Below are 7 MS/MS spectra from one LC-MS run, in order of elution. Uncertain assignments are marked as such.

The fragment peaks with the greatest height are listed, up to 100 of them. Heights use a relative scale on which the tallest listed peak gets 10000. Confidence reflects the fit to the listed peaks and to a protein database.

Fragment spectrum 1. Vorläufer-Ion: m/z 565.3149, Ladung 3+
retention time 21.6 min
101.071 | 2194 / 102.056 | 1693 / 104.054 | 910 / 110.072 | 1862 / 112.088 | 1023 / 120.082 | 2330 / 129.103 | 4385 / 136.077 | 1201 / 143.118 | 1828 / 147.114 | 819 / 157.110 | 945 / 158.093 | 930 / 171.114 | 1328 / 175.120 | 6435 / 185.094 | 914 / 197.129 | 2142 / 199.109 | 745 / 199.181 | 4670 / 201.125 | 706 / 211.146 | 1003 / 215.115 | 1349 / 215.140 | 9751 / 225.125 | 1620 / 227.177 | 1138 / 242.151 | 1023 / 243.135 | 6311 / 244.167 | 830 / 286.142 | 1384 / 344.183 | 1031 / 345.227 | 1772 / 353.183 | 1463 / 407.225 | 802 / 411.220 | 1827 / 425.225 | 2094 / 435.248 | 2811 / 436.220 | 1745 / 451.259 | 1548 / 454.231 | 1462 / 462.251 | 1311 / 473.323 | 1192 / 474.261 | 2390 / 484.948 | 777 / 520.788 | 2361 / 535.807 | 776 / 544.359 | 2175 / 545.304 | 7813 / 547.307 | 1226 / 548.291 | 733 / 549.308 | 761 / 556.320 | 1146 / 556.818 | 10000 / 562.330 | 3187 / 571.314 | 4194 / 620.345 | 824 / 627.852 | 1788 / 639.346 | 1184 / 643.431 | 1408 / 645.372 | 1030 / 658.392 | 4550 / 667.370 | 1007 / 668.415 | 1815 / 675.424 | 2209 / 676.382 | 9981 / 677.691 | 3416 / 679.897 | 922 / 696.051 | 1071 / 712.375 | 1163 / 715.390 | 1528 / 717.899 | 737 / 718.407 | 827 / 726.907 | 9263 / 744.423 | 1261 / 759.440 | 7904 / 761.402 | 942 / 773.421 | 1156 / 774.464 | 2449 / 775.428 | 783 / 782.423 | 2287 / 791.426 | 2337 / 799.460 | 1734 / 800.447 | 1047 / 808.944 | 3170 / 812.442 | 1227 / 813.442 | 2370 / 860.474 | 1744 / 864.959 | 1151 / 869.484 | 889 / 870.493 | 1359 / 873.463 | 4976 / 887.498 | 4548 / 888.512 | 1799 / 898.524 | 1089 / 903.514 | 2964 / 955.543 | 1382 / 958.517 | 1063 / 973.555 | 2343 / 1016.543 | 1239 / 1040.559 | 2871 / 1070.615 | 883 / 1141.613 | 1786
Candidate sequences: no reliable match
A peptide near this m/z would explain some peaks: RLVGLEMVGR, 2+, precursor 565.33. Ions: 175.12 (y1), 462.25 (y4), 761.40 (y7), 898.52 (b8), 955.54 (b9), 973.56 (y9)

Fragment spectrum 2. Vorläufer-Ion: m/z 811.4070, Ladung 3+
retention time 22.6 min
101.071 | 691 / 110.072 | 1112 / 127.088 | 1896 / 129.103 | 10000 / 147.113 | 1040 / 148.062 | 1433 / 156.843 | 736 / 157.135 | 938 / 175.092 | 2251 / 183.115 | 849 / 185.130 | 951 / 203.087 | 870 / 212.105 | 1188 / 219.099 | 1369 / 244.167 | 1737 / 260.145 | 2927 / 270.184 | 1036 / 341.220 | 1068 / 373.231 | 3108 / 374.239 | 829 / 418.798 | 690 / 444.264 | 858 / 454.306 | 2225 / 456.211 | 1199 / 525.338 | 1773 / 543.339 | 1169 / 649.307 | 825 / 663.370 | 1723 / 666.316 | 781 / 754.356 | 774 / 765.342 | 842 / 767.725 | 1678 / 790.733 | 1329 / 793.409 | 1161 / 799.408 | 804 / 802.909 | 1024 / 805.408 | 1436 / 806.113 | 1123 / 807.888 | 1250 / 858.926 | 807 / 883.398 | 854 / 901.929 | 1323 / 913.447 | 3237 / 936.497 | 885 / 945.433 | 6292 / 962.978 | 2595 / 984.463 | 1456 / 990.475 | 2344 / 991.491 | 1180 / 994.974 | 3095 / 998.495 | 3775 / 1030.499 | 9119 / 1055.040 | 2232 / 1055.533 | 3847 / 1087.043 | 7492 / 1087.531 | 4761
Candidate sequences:
1) MKIAVSSTGTTLESTM(ox)DQRFGR 90%
Explained peaks: 101.07 (Imm-Q), 260.15 (b2), 373.23 (b3), 444.26 (b4), 543.34 (b5), 663.37 (y5), 767.73 (y21^3), 805.41 (parent-H2O^3), 807.89 (y14^2), 901.93 (y16^2), 962.98 (y18-CH4SO^2), 994.97 (y18^2), 998.50 (y19-CH4SO^2), 1030.50 (y19^2), 1055.04 (y20-CH4SO^2), 1055.53 (y20-CH4SO^2+i), 1087.04 (y20^2)

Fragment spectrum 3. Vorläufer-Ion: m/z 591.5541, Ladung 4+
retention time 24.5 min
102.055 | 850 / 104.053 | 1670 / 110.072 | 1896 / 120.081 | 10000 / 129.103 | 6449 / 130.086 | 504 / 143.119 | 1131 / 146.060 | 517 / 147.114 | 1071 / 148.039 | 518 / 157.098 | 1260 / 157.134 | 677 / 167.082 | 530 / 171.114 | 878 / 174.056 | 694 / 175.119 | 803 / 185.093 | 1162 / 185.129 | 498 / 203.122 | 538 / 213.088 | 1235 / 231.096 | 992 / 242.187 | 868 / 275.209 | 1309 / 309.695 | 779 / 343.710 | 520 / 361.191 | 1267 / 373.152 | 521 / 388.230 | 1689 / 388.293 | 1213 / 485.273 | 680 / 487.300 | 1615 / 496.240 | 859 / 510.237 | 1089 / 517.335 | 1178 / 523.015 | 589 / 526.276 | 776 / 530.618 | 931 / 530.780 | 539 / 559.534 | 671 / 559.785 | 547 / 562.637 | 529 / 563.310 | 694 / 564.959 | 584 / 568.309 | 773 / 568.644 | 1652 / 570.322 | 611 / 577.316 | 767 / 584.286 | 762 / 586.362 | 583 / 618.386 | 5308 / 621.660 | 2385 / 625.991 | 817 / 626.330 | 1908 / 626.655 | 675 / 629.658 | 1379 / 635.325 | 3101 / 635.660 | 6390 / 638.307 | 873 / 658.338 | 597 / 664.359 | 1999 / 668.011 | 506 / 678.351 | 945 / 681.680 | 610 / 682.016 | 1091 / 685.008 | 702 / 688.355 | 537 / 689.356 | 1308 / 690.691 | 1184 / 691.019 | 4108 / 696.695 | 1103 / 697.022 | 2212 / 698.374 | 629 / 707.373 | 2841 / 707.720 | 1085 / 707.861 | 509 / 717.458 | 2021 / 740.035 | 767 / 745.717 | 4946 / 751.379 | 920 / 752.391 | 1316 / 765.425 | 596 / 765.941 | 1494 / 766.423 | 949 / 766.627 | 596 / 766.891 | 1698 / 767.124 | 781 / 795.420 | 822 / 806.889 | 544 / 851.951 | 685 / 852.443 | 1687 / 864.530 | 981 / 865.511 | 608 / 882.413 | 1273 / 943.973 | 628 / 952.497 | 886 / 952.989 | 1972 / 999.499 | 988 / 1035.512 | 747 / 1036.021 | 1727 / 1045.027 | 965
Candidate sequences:
1) MVNIAMHGHNPVLSEM(ox)VVAAAR 90%
Explained peaks: 102.06 (Imm-E), 104.05 (Imm-M), 110.07 (Imm-H), 175.12 (y1), 203.12 (a2), 388.23 (y4), 487.30 (y5), 496.24 (b9^2), 586.36 (y6), 678.35 (y13-NH3^2), 707.86 (b13^2), 751.38 (b14^2), 806.89 (b15-H2O^2), 852.44 (y16^2)

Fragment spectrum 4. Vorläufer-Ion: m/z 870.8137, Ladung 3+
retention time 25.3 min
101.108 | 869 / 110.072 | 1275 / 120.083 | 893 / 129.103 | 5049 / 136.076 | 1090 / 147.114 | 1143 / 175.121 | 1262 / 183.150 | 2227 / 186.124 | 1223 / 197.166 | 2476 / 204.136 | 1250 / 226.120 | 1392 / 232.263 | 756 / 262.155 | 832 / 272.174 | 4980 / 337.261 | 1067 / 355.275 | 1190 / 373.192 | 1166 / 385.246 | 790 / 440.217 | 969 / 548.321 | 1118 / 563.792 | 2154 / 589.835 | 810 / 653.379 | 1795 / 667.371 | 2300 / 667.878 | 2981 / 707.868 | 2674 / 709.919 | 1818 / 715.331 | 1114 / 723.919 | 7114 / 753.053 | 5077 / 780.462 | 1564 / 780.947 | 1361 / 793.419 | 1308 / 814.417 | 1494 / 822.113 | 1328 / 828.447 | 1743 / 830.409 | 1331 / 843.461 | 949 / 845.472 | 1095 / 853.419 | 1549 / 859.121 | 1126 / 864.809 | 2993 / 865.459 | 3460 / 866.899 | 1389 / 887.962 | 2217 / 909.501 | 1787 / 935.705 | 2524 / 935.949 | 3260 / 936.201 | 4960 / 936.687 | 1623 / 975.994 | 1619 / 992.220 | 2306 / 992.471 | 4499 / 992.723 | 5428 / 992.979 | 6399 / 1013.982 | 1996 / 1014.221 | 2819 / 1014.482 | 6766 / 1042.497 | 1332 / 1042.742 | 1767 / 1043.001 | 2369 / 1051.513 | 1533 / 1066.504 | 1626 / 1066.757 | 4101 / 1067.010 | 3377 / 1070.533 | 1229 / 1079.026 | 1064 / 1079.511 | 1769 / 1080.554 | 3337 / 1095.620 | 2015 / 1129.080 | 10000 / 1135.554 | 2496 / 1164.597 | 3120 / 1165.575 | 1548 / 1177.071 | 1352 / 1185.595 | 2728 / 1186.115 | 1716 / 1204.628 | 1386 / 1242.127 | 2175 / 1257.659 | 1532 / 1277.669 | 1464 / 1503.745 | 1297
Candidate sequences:
1) GLRGGQGKVEITHILEEGKGEFAGK 90%
Explained peaks: 101.11 (Imm-K), 110.07 (Imm-H), 120.08 (Imm-F), 129.10 (y1-H2O), 147.11 (y1), 186.12 (y2-H2O), 204.14 (y2), 548.32 (b11^2), 589.84 (b12-H2O^2), 667.37 (b13^2), 667.88 (b13^2+i), 707.87 (y13^2), 723.92 (b14^2), 780.46 (b15^2), 793.42 (y8), 864.81 (parent-H2O^3), 909.50 (b17^2), 1051.51 (y10), 1095.62 (b11), 1164.60 (y11), 1277.67 (y12)

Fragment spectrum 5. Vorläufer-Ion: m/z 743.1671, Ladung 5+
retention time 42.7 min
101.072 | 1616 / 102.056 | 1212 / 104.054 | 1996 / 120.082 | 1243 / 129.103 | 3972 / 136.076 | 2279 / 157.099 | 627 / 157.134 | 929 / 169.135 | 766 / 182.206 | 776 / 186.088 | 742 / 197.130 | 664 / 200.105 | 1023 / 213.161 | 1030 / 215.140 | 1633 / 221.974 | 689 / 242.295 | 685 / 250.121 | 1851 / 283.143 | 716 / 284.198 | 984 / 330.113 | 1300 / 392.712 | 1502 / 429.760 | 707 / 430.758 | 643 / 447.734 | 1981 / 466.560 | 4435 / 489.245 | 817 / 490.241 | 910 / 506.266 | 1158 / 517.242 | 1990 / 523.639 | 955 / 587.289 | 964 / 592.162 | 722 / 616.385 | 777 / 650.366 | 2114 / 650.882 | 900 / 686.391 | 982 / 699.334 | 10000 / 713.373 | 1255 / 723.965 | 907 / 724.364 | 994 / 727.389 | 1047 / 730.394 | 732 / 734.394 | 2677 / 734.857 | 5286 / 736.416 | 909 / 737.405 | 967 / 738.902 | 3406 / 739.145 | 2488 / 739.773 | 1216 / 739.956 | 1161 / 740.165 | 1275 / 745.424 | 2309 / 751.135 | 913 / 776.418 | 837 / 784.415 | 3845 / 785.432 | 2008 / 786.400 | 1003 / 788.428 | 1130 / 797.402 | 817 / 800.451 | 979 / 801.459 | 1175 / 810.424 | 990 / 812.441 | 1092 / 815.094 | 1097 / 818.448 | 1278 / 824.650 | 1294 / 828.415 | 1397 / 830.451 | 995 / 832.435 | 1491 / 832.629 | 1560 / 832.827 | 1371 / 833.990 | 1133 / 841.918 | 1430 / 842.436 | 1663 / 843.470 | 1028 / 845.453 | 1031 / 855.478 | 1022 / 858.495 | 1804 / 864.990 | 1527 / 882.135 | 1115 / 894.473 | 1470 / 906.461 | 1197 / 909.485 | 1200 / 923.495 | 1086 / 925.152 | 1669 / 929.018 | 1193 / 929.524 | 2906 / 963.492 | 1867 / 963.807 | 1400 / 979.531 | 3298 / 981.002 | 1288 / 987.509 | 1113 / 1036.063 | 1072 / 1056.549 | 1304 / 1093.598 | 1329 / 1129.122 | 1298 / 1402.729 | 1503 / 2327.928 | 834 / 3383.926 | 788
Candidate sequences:
1) QAM(ox)AYMLDEDTVKKLFETIAPQYDGRQGGYTR 55%
2) QAMAYM(ox)LDEDTVKKLFETIAPQYDGRQGGYTR 5%
Explained peaks, taking the likeliest candidate: 101.07 (a1), 102.06 (Imm-E), 104.05 (Imm-M), 120.08 (Imm-F), 136.08 (Imm-Y), 200.11 (b2), 283.14 (b3-CH4SO), 330.11 (b3-NH3), 447.73 (y8^2), 466.56 (y12^3), 490.24 (y13^3), 517.24 (b5-CH4SO), 699.33 (y12^2), 734.86 (y13^2), 739.77 (parent-NH3^5), 841.92 (y15^2), 843.47 (y22^3), 894.47 (y8), 906.46 (y16^2)

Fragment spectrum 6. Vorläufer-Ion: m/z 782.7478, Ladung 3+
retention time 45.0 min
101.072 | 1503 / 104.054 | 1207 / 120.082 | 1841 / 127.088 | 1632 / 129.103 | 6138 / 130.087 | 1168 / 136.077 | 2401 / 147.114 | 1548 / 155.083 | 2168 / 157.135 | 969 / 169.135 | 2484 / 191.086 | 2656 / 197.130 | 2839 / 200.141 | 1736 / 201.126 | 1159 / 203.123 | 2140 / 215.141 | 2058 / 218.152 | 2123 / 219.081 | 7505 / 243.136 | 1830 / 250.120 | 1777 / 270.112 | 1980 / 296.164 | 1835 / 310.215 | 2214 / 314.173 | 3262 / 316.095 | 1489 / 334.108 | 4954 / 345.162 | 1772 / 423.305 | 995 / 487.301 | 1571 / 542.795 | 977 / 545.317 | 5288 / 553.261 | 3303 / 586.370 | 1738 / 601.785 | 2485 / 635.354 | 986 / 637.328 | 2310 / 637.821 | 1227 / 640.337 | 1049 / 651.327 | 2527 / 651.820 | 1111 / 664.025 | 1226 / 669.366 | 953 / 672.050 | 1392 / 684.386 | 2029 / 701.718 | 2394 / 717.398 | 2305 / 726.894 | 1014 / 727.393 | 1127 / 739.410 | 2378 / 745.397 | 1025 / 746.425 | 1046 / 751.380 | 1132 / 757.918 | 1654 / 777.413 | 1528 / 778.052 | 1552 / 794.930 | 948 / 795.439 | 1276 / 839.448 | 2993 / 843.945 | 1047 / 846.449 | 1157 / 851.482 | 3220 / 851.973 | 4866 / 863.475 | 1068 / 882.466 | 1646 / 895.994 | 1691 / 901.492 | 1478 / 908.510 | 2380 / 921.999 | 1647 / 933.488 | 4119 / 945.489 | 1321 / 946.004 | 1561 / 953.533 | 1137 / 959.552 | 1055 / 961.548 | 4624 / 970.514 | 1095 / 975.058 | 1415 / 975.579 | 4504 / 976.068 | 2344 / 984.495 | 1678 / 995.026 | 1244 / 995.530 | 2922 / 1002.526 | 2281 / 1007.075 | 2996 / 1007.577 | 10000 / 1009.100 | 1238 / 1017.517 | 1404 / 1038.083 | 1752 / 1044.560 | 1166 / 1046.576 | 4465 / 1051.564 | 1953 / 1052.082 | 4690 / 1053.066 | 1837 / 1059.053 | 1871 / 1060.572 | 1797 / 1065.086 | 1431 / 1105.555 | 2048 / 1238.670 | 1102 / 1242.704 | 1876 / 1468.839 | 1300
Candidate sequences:
1) M(ox)ADPTIIQRIM(ox)EAVSIPVMAK 85%
Explained peaks: 101.07 (Imm-Q), 104.05 (Imm-M), 129.10 (y1-H2O), 130.09 (y1-NH3), 147.11 (y1), 155.08 (b2-CH4SO), 191.09 (a2), 200.14 (y2-H2O), 201.13 (y2-NH3), 218.15 (y2), 219.08 (b2), 270.11 (b3-CH4SO), 316.10 (b3-H2O), 334.11 (b3), 545.32 (y5), 794.93 (y14^2), 795.44 (y14^2+i), 851.48 (y15^2), 1007.08 (y18^2), 1238.67 (b11-CH4SO)
Likely also present: MVNIAMHGHNPVLSEMVVAAAR, 3+, precursor 783.08. Ions: 345.16 (b3), 487.30 (y5), 586.37 (y6), 933.49 (y9), 1046.58 (y10)

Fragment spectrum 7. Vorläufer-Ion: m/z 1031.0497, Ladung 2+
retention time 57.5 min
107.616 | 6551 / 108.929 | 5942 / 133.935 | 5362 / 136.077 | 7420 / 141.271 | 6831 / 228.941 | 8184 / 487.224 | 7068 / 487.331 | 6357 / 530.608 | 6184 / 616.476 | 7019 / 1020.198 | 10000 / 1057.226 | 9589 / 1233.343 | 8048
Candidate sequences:
1) MVSERIQNLKDEMLKAR 50%
Explained peaks: 487.33 (y4)

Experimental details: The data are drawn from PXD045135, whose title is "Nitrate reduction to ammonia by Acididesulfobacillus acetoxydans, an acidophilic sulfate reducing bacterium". The sample is from Acididesulfobacillus acetoxydans. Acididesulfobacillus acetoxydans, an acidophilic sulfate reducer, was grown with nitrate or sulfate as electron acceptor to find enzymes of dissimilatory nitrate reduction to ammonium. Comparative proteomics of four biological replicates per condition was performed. The sample: strain: DSM 29876; material: cells; medium: anoxic basal medium with glycerol and yeast extract; time: mid-exponential phase; treatment: sulfate as electron acceptor (20 mM sulfate). Protein cleavage by trypsin. Instrument used: Orbitrap Exploris 480. Fragmentation used: HCD.